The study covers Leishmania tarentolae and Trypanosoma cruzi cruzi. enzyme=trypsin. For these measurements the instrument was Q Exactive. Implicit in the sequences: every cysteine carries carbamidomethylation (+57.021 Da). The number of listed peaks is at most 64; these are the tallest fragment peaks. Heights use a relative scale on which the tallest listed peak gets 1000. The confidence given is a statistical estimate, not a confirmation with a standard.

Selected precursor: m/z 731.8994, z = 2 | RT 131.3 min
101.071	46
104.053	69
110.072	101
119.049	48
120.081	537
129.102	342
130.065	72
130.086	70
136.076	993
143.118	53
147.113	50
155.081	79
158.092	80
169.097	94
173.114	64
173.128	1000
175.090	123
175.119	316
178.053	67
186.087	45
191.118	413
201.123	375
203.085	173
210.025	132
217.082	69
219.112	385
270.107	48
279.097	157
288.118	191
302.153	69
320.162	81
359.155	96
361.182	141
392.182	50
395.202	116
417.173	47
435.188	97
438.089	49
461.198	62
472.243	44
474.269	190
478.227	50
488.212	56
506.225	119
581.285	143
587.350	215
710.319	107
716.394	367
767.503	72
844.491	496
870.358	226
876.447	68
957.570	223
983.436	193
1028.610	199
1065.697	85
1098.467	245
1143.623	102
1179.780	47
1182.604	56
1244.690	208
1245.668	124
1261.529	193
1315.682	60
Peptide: FATDALKELLGER (confidence 99%)
Modifications: none
Monoisotopic mass: 1461.7827 Da
Share of listed intensity explained: 45%
Backbone bonds with an ion: 10 of 12
Species: Leishmania tarentolae
Measured neutral mass: 1461.784 Da
Stretches of unproven order: F1-A2, G11-E12
Fragment ions: y1 175.119 | y3 361.182 | y4 474.269 | y5 587.350 | y6 716.394 | y7 844.491 | y8 957.570 | y9 1028.610 | y10 1143.623 | y11 1244.690 | b2 219.112 | b3 320.162 | b4 435.188 | b5 506.225 | b8 876.447 | y1-NH3 158.092 | b3-H2O 302.153 | b4-H2O 417.173 | b5-H2O 488.212 | a2 191.118 | a5 478.227 | int TD 217.082 | int ATD-H2O 270.107 | int ATD 288.118 | int ATDA 359.155 | imm(F) 120.081
Likely co-fragmented peptide: SLYDLCEWGYR/2 at m/z 731.33, with b2 201.123 | y3 395.202 | y4 581.285 | y6 870.358 | y7 983.436 | y8 1098.467 | y9 1261.529